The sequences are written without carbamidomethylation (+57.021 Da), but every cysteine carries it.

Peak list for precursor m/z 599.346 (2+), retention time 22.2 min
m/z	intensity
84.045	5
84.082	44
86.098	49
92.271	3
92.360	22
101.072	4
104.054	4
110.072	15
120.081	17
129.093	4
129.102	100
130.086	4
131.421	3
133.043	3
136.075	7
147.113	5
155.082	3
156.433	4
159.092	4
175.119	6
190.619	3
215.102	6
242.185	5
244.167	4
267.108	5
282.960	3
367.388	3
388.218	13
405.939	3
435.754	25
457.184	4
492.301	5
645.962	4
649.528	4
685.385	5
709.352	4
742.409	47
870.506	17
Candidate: VDIKGPSISGPK, probability 99%
PTMs: none
Share of listed intensity explained: 69%
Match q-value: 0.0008
Observed mass: 1196.677 Da
Peak labels: imm(K-NH3) (84.082), imm(L/I) (86.098), y1-H2O (129.102), y1-NH3 (130.086), y1 (147.113), b2 (215.102), y2 (244.167), y4 (388.218), y9^2 (435.754), y10^2 (492.301), y7 (685.385), y8 (742.409), y9 (870.506)

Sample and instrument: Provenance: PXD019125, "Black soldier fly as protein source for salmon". Sample origin: Salmo salar. The proteins underwent trypsin digestion. The instrument in this experiment was Q Exactive; ions were fragmented by HCD.